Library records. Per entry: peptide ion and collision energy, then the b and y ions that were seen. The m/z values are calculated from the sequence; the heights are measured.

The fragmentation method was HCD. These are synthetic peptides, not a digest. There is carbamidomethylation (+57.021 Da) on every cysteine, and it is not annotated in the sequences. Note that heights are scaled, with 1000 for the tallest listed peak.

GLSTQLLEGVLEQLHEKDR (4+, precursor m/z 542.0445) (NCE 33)
171.113=260 = b2
175.119=270 = y1
258.145=70 = b3
290.146=80 = y2
342.675=70 = y5^2+
359.193=10 = b4
389.875=70 = y9^3+
399.217=110 = y6^2+
418.241=160 = y3
463.246=160 = y7^2+
487.251=120 = b5
527.767=420 = y8^2+
547.283=230 = y4
584.309=1000 = y9^2+
600.335=180 = b6
633.844=160 = y10^2+
662.354=970 = y11^2+
684.342=370 = y5
713.419=30 = b7
726.876=830 = y12^2+
783.418=400 = y13^2+
797.426=170 = y6
839.960=210 = y14^2+
899.483=20 = b9
903.989=50 = y15^2+
925.485=150 = y7
1054.528=130 = y8
1167.612=90 = y9
1323.702=20 = y11

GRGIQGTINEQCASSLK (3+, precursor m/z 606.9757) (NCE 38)
147.113=400 = y1
214.130=100 = b2
260.197=210 = y2
271.151=70 = b3
335.685=80 = b7^2+
347.229=260 = y3
384.235=270 = b4
434.261=480 = y4
505.298=500 = y5
512.294=450 = b5
513.770=80 = b10^2+
569.315=320 = b6
665.329=700 = y6
670.363=1000 = b7
783.447=320 = b8
793.387=300 = y7
897.490=240 = b9
922.430=250 = y8
1026.533=160 = b10
1036.473=430 = y9

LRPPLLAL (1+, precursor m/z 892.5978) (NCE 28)
270.192=130 = b2
577.382=40 = b5
623.413=1000 = y6
690.466=40 = b6
761.503=130 = b7
779.514=380 = y7

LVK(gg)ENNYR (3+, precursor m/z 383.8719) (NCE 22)
175.119=160 = y1
213.160=310 = b2
228.152=80 = b3^2+
338.182=470 = y2
452.225=540 = y3
469.228=1000 = y6^2+
518.762=600 = y7^2+
566.268=260 = y4
584.340=80 = b4
695.311=280 = y5